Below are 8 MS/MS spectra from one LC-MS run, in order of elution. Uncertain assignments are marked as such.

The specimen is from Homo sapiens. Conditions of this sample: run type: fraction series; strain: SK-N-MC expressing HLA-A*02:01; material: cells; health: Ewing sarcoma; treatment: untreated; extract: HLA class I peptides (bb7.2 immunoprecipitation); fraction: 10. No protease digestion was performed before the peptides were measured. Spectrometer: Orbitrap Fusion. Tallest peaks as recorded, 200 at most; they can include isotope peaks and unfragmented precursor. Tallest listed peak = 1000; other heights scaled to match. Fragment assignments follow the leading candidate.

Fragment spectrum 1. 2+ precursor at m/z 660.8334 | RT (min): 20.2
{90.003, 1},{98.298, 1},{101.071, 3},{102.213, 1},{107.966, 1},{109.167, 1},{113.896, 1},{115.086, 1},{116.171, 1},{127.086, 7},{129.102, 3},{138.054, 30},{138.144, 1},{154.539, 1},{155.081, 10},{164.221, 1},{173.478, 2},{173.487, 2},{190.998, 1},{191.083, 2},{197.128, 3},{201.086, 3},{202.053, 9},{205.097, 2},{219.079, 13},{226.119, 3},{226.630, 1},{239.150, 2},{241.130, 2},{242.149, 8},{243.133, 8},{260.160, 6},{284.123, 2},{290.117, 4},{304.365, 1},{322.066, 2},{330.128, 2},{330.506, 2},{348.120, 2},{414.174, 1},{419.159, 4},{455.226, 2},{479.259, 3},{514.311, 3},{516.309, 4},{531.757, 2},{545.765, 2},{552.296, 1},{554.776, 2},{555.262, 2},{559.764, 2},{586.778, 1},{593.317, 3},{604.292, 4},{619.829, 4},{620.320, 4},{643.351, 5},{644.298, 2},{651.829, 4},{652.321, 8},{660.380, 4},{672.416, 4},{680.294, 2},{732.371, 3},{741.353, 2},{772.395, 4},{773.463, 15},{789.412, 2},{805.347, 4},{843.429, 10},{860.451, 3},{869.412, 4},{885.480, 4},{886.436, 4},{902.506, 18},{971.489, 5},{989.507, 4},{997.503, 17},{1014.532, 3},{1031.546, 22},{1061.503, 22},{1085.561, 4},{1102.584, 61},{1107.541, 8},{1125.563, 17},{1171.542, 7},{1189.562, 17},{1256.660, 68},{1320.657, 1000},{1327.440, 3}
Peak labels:
260.160: y2
516.309: y4
672.416: y5
773.463: y6
902.506: y7
1031.546: y8
1102.584: y9
219.079: b2
290.117: b3
419.159: b4
805.347: b7
1061.503: b9
1189.562: b10
242.149: y2-H2O
243.133: y2-NH3
885.480: y7-NH3
1085.561: y9-NH3
155.081: b2-CH4SO
226.119: b3-CH4SO
741.353: b7-CH4SO
869.412: b8-CH4SO
997.503: b9-CH4SO
1125.563: b10-CH4SO
1171.542: b10-H2O
191.083: a2
651.829: parent-H2O^2
652.321: parent-NH3^2
1320.657: parent
101.071: immonium Q
Proposed peptide: AM[Oxidation]AEETRQKQL
Conf.: 90%
Mods: oxidation on M2 | Theoretical neutral mass: 1319.6503 Da | Source protein: E3 ubiquitin-protein ligase TRIM35 (TRIM35, Q9UPQ4) | Stretches of unproven order: A1-M2, Q8-K9

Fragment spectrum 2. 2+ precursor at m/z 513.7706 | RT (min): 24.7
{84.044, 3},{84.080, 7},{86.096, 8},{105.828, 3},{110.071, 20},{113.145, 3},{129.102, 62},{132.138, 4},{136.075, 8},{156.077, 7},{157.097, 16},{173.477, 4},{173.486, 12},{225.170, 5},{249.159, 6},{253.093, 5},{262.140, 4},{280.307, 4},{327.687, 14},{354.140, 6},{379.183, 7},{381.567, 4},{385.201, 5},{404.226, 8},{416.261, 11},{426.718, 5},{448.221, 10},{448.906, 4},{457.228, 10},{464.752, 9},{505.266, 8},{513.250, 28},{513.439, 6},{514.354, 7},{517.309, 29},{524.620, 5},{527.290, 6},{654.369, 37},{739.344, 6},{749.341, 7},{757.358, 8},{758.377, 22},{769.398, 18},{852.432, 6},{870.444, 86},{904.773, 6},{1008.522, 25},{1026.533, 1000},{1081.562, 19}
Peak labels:
416.261: y3
517.309: y4
654.369: y5
327.687: y5^2
769.398: y6
385.201: y6^2
870.444: y7
157.097: b2
739.344: b7
448.221: b8^2
852.432: y7-H2O
426.718: y7-H2O^2
129.102: a2
1026.533: parent
354.140: int. TDH
84.044: immonium Q-NH3
86.096: immonium L/I
110.071: immonium H
Proposed peptide: GVTDHTQRL
Conf.: 99%
Mods: none | Theoretical neutral mass: 1025.5254 Da | Source protein: Cytoplasmic dynein 1 heavy chain 1 (DYNC1H1, Q14204) | Stretches of unproven order: G1-V2

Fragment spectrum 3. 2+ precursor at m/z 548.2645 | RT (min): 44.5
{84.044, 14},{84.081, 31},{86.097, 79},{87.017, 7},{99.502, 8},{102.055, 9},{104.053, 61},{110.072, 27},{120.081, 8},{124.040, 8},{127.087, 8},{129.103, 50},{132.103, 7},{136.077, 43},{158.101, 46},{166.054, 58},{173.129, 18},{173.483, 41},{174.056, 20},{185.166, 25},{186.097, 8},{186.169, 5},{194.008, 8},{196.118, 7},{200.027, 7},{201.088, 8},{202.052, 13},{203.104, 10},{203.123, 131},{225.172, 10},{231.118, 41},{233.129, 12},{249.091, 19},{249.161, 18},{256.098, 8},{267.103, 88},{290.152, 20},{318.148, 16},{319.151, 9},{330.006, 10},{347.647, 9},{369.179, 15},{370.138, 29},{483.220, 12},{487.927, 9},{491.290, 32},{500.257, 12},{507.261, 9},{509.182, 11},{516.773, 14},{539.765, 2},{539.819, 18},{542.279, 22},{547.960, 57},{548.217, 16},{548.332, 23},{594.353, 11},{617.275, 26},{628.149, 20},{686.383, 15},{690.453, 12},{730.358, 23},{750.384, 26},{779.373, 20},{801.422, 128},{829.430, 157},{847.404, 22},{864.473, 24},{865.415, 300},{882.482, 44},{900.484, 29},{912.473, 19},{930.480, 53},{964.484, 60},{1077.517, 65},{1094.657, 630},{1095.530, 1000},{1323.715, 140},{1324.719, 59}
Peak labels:
166.054: y1
267.103: y2
750.384: y6
865.415: y7
964.484: y8
231.118: b2
617.275: b5
730.358: b6
829.430: b7
930.480: b8
102.055: y1-CH4SO
203.104: y2-CH4SO
249.091: y2-H2O
686.383: y6-CH4SO
801.422: y7-CH4SO
847.404: y7-H2O
900.484: y8-CH4SO
912.473: b8-H2O
203.123: a2
318.148: a3
1095.530: parent
86.097: immonium L/I
104.053: immonium M
Proposed peptide: MVDDRLVTM[Oxidation]
Conf.: 99%
Mods: oxidation on M9 | Theoretical neutral mass: 1094.5100 Da | Source protein: Ras-related protein Rab-7a (RAB7A, P51149) | Stretches of unproven order: D4-R5

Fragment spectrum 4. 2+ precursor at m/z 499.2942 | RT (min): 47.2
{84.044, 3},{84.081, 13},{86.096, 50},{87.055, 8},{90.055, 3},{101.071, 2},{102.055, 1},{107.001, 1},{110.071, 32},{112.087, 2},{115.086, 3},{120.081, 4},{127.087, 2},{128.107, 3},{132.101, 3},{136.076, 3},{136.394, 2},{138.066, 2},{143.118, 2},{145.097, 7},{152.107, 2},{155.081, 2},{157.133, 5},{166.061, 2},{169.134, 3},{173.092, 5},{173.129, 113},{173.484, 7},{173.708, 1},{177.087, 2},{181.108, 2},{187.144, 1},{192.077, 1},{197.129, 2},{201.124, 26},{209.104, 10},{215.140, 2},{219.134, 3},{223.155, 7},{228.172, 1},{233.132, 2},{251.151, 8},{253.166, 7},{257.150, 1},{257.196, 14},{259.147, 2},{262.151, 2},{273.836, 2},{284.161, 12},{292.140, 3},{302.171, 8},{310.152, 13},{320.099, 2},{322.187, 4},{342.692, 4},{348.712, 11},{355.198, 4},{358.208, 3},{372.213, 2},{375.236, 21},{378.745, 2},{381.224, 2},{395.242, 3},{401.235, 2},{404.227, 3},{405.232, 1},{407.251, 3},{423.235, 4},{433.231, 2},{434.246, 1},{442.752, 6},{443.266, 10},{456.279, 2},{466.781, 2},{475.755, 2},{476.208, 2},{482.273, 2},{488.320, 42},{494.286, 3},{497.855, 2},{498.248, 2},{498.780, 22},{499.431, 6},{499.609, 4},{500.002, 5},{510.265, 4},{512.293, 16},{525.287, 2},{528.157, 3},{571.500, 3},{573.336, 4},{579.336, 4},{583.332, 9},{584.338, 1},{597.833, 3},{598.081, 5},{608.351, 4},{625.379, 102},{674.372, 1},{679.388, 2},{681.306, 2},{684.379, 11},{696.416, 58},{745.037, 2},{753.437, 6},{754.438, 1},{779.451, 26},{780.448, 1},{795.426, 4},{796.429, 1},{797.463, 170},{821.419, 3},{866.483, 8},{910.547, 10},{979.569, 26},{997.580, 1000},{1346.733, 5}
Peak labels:
132.101: y1
219.134: y2
375.236: y3
488.320: y4
625.379: y5
696.416: y6
348.712: y6^2
797.463: y7
910.547: y8
201.124: b2
302.171: b3
510.265: b5
779.451: b7
866.483: b8
358.208: y3-NH3
608.351: y5-NH3
679.388: y6-NH3
284.161: b3-H2O
355.198: b4-H2O
381.224: b7-H2O^2
173.129: a2
482.273: a5
997.580: parent
292.140: int. TAH-H2O
310.152: int. TAH
322.187: int. AHL
407.251: int. HLR
423.235: int. LTAH
494.286: int. HLRS
86.096: immonium L/I
110.071: immonium H
112.087: immonium R-NH3
780.448: b7 M+1
Proposed peptide: SLTAHLRSL
Conf.: 80%
Competing matches: TVTALHRTV - 20%
Another sequence also explains some of the peaks.

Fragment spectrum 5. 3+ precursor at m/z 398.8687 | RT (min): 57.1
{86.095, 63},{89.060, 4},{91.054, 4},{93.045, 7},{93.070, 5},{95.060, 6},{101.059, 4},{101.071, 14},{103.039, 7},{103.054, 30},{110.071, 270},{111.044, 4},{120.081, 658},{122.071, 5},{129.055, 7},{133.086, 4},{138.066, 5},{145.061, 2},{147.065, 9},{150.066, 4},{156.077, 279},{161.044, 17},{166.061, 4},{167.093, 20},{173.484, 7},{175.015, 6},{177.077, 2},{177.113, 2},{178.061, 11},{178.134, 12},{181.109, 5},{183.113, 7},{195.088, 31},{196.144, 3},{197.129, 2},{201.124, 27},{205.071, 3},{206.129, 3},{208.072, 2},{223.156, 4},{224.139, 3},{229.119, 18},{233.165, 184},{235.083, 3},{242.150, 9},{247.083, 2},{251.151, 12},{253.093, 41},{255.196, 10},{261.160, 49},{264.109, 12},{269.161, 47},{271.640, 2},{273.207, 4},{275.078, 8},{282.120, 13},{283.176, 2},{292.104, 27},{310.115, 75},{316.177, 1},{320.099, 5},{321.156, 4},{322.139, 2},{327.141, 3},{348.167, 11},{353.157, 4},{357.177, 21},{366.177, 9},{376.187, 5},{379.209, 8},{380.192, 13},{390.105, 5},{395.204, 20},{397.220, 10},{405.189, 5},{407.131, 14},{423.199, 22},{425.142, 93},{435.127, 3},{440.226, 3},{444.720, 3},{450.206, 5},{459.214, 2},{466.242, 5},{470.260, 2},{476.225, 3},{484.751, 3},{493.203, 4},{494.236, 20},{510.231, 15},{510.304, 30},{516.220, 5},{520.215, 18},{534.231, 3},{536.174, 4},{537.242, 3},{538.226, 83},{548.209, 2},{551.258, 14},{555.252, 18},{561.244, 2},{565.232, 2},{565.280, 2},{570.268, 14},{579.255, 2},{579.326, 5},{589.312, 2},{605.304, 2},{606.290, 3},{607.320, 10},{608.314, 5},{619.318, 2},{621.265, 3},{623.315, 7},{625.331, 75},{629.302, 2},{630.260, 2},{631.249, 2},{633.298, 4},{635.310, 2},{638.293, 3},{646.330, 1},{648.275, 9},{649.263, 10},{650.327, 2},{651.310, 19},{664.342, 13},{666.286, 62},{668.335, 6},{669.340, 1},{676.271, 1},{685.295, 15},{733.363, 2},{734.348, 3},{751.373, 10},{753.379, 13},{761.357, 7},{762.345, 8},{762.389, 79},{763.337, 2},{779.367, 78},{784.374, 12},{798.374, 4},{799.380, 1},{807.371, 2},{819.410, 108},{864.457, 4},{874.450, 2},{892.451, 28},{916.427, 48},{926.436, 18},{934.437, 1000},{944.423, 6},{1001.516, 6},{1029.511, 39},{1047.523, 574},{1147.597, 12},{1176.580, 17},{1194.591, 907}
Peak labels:
156.077: y1
269.161: y2
397.220: y3
510.304: y4
625.331: y5
762.389: y6
819.410: y7
934.437: y8
1047.523: y9
261.160: b2
376.187: b3
570.268: b5
685.295: b6
798.374: b7
926.436: b8
138.066: y1-H2O
251.151: y2-H2O
379.209: y3-H2O
380.192: y3-NH3
607.320: y5-H2O
916.427: y8-H2O
459.214: y8-NH3^2
1029.511: y9-H2O
233.165: a2
1194.591: parent
167.093: int. GH-CO
195.088: int. GH
201.124: int. LD-CO
229.119: int. LD
242.150: int. LQ
253.093: int. HD
310.115: int. DGH
357.177: int. DLQ
366.177: int. HDL
423.199: int. LDGH
425.142: int. DGHD
470.260: int. DLQL
494.236: int. HDLQ
86.095: immonium L/I
101.071: immonium Q
110.071: immonium H
120.081: immonium F
799.380: b7 M+1
Proposed peptide: FLDGHDLQLH
Conf.: 99%
Mods: none | Theoretical neutral mass: 1193.5829 Da | Source protein: Myocardin-related transcription factor A (MRTFA, Q969V6) | Stretches of unproven order: none

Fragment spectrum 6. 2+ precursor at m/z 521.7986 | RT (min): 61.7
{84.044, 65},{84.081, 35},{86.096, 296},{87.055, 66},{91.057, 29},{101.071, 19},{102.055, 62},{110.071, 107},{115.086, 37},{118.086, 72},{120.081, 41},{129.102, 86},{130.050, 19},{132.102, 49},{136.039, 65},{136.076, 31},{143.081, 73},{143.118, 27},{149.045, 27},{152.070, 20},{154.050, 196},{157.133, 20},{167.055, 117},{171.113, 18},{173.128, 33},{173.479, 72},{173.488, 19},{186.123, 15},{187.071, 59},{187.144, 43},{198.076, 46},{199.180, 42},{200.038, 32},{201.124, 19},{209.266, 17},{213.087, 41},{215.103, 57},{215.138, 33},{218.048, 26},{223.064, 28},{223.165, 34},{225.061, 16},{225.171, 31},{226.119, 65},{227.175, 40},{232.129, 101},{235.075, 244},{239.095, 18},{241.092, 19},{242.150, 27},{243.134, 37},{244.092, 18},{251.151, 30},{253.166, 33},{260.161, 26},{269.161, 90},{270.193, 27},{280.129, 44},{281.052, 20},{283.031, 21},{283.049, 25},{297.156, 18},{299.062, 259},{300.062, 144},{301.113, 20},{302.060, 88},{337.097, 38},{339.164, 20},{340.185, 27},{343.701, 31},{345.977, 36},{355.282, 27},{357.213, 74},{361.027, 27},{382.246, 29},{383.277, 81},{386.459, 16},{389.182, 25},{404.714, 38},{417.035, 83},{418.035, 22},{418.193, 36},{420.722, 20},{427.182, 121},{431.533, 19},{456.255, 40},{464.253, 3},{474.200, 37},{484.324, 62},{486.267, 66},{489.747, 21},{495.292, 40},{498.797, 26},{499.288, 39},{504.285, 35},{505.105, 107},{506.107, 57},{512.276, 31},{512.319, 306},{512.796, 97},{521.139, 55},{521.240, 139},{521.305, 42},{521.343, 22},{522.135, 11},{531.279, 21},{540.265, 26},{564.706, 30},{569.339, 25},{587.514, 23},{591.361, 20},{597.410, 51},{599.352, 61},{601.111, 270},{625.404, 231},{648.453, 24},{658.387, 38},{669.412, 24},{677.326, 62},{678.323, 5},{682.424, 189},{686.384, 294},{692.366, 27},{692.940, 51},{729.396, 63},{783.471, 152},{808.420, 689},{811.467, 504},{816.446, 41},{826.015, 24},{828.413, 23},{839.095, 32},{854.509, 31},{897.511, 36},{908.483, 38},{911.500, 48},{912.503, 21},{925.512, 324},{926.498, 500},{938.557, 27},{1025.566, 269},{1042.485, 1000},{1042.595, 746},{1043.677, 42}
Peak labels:
118.086: y1
232.129: y2
418.193: y4
531.279: y5
270.193: b2
383.277: b3
512.319: b4
625.404: b5
682.424: b6
811.467: b7
925.512: b8
215.103: y2-NH3
253.166: b2-NH3
495.292: b4-NH3
908.483: b8-NH3
355.282: a3
484.324: a4
597.410: a5
783.471: a7
897.511: a8
512.796: parent-H2O^2
1042.595: parent
301.113: int. GEN
84.044: immonium E-H2O
86.096: immonium L/I
87.055: immonium N
102.055: immonium E
Proposed peptide: RLIEIGENV
Conf.: 99%
Mods: none | Theoretical neutral mass: 1041.5819 Da | Source protein: DNA polymerase alpha catalytic subunit (POLA1, P09884) | Stretches of unproven order: R1-L2

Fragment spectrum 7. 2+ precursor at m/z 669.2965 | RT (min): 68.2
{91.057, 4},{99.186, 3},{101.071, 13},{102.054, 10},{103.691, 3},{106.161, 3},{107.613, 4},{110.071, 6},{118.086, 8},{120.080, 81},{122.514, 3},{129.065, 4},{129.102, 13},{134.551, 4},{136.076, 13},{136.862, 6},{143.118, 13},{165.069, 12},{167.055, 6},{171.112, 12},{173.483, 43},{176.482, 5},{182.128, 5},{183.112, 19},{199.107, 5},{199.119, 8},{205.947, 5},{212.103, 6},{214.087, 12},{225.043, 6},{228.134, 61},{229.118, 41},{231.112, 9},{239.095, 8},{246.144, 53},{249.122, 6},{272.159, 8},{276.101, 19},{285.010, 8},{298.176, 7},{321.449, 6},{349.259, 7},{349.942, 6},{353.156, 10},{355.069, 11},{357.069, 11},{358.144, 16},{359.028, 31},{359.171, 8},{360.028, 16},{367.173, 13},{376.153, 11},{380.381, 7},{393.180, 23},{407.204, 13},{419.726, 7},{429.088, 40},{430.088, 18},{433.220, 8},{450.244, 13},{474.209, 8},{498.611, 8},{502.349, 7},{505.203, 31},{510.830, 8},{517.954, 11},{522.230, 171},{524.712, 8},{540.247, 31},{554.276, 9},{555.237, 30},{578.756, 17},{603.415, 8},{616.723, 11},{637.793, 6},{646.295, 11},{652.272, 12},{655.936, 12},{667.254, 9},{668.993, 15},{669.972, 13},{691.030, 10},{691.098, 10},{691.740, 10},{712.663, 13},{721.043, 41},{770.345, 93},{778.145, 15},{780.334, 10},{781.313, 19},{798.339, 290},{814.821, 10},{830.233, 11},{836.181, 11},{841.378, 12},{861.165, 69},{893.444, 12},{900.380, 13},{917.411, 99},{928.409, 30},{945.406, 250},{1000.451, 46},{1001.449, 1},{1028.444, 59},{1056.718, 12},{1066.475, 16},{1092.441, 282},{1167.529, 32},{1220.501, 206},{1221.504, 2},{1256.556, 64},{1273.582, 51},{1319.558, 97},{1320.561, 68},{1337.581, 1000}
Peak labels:
118.086: y1
246.144: y2
393.180: y3
540.247: y4
407.204: b3
522.230: b4
798.339: b6
945.406: b7
1092.441: b8
1220.501: b9
228.134: y2-H2O
229.118: y2-NH3
376.153: y3-NH3
505.203: b4-NH3
652.272: b5-NH3
780.334: b6-H2O
781.313: b6-NH3
1028.444: b8-CH4SO
770.345: a6
917.411: a7
1337.581: parent
276.101: int. M[Oxidation]Q
101.071: immonium Q
102.054: immonium E
120.080: immonium F
136.076: immonium Y
1221.504: b9 M+1
Proposed peptide: RSYDFEFM[Oxidation]QV
Conf.: 99%
Mods: oxidation on M8 | Theoretical neutral mass: 1336.5758 Da | Source protein: Vacuolar protein sorting-associated protein 26A (VPS26A, O75436) | Stretches of unproven order: R1-Y3, F5-E6

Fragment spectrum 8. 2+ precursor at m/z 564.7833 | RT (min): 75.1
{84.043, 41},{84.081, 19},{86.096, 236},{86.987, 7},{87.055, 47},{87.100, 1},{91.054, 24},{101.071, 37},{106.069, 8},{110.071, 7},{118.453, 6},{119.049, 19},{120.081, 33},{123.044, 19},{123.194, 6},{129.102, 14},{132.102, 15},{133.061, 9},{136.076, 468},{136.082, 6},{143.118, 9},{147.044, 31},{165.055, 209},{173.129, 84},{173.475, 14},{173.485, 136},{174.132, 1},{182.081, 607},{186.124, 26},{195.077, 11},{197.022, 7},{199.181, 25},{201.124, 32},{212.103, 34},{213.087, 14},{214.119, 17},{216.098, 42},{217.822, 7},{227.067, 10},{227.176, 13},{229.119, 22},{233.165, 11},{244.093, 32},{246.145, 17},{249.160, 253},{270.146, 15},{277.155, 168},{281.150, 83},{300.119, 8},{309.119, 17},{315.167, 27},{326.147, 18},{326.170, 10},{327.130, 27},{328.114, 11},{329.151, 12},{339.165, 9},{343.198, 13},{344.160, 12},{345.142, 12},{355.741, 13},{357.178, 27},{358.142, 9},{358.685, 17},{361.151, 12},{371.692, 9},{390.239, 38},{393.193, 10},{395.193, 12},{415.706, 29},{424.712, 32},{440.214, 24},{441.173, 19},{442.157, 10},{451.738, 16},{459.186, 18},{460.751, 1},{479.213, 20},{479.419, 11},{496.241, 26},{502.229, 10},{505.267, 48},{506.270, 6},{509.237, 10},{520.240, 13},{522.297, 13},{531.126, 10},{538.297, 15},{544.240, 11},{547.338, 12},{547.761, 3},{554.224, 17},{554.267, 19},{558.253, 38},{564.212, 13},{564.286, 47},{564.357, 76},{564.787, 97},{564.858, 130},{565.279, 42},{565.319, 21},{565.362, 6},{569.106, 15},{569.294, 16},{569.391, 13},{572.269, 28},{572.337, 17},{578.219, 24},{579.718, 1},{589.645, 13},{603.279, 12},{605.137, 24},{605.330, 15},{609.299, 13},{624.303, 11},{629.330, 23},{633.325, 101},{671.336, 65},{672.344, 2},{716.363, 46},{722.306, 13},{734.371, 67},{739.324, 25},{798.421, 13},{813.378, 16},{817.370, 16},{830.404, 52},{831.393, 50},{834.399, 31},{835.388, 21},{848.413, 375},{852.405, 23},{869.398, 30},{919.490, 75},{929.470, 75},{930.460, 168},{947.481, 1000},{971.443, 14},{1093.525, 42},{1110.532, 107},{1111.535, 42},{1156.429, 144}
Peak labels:
182.081: y1
281.150: y2
395.193: y3
496.241: y4
624.303: y5
739.324: y6
852.405: y7
277.155: b2
390.239: b3
505.267: b4
633.325: b5
734.371: b6
848.413: b7
947.481: b8
479.213: y4-NH3
722.306: y6-NH3
834.399: y7-H2O
835.388: y7-NH3
716.363: b6-H2O
830.404: b7-H2O
831.393: b7-NH3
929.470: b8-H2O
930.460: b8-NH3
249.160: a2
605.330: a5
919.490: a8
564.787: parent^2
186.124: int. NV-CO
199.181: int. IL-CO
201.124: int. LD-CO
214.119: int. NV
216.098: int. TN
227.176: int. IL
229.119: int. LD
244.093: int. DQ
315.167: int. TNV
326.147: int. QTN-H2O
327.130: int. DQT-H2O
344.160: int. QTN
345.142: int. DQT
357.178: int. LDQ
459.186: int. DQTN
84.043: immonium Q-NH3
86.096: immonium L/I
87.055: immonium N
101.071: immonium Q
136.076: immonium Y
87.100: immonium L/I M+1
506.270: b4 M+1
Proposed peptide: YILDQTNVY
Conf.: 99%
Mods: none | Theoretical neutral mass: 1127.5499 Da | Source protein: Heterogeneous nuclear ribonucleoprotein U-like protein 1 (HNRNPUL1, Q9BUJ2) | Stretches of unproven order: Y1-I2